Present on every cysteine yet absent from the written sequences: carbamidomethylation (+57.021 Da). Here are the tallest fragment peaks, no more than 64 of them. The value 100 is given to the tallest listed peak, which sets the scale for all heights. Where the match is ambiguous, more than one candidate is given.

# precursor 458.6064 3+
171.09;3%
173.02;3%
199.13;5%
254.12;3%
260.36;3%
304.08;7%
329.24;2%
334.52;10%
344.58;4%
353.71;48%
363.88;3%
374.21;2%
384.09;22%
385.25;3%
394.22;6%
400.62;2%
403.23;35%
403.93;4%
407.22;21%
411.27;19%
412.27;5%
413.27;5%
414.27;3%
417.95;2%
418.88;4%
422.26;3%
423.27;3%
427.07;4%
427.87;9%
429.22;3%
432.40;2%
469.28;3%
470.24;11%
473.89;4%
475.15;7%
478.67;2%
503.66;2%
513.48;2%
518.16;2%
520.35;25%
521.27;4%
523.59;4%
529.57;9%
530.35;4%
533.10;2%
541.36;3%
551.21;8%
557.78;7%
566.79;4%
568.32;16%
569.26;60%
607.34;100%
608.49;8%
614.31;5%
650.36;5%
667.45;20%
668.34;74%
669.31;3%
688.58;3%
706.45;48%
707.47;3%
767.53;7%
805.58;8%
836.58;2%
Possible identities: {"SPN[Deamidated]GLVVVSIFIK": 0.90}
Matched intensity: 70% | Bonds covered: 6 of 12
Ions assigned:
* 334.52 = b7++
* 353.71 = y6++
* 384.09 = b8++
* 403.23 = y7++
* 407.22 = y3
* 427.87 = b9++
* 470.24 = b5
* 520.35 = y4
* 521.27 = y4 M+1
* 569.26 = b6
* 607.34 = y5
* 608.49 = y5 M+1
* 650.36 = b7-H2O
* 668.34 = b7
* 669.31 = b7 M+1
* 706.45 = y6
* 707.47 = y6 M+1
* 767.53 = b8
* 805.58 = y7

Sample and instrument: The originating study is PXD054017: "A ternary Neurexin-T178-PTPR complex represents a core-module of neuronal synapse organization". Organisms in this study: Mus musculus and Rattus norvegicus. Conditions of this sample: material: brain membrane fraction; treatment: affinity purification with anti-NRX1-3; method: Orbitrap Elite, CID top10. Digestion was done with trypsin. Fragment ions were generated by CID. Fragment m/z values are accurate only to about 0.5.